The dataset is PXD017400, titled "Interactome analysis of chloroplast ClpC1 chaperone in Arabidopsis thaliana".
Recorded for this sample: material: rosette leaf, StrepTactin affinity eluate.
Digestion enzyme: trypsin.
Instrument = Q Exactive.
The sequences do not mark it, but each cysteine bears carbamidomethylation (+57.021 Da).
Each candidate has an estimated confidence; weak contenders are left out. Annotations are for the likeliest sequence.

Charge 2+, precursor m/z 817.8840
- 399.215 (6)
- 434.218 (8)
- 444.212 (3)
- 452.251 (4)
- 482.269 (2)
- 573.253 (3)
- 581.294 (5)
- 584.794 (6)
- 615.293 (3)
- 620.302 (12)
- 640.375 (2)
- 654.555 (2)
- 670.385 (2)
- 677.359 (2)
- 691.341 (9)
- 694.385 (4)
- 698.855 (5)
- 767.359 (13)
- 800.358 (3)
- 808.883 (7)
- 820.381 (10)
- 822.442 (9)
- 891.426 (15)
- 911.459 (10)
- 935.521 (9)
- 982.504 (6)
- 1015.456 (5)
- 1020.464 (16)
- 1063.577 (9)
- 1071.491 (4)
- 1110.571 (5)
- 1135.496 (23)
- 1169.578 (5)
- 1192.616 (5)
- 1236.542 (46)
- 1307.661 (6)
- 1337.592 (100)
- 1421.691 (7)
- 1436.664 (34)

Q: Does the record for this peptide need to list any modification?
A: Modifications to report: none.

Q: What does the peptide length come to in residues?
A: It contains 15 residues.

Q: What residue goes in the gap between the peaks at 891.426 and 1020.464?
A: Measured gap 129.038 versus residue mass 129.043: a match to glutamate (E).

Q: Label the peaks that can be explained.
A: 434.22 is y4; 482.27 is b5-H2O; 615.29 is b6; 620.30 is y5; 691.34 is y6; 767.36 is y14²⁺; 808.88 is p-H2O²⁺; 820.38 is y7; 891.43 is y8; 1015.46 is b10; 1020.46 is y9; 1135.50 is y10; 1236.54 is y11; 1337.59 is y12; 1436.66 is y13

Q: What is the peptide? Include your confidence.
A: TPVTTDEAEAWESAK (99%)
Probably co-isolated: LTNDEQLQLEYAAK, 2+, precursor 818.42. Ions: 444.21 is b4; 452.25 is y4; 573.25 is b5; 581.29 is y5; 935.52 is y8; 1063.58 is y9; 1192.62 is y10; 1421.69 is y12